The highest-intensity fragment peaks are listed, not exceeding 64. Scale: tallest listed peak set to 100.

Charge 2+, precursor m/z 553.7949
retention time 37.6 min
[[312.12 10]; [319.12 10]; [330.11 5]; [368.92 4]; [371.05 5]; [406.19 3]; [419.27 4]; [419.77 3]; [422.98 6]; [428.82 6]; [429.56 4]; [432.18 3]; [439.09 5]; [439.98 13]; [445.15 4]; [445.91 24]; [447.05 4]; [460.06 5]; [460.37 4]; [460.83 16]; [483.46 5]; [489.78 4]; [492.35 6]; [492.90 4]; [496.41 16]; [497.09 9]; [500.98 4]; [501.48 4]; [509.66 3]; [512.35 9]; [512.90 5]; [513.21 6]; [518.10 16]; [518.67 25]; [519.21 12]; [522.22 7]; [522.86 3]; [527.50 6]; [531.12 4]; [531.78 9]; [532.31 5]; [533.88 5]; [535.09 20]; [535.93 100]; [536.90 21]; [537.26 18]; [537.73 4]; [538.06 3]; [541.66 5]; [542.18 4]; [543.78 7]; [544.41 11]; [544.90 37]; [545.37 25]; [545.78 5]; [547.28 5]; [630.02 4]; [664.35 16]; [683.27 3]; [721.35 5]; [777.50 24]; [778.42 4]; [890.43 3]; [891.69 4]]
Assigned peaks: b3-H2O = 312.12, b3 = 330.11, y3 = 406.19, y7++ = 445.91, y8++ = 496.41, y4 = 535.09, prec-H2O++ = 544.90, y5 = 664.35, b6-H2O = 683.27, y6 = 777.50, y6 isotope = 778.42, y7 = 890.43
Candidates, best first: {"DTIIEEMKK": 0.99}
Chemical formula: C47H83N11O17S | Precursor error: +5.7 ppm | Cleavages seen: 6 of 8 | Observed mass: 1105.575 Da

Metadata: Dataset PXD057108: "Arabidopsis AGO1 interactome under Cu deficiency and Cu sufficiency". The sample was taken from Arabidopsis thaliana. The peptides come from proteins digested with trypsin. The mass spectrometer used was Orbitrap Fusion, with CID as the fragmentation method. Fragments were measured at unit resolution, so match them within 0.5 m/z.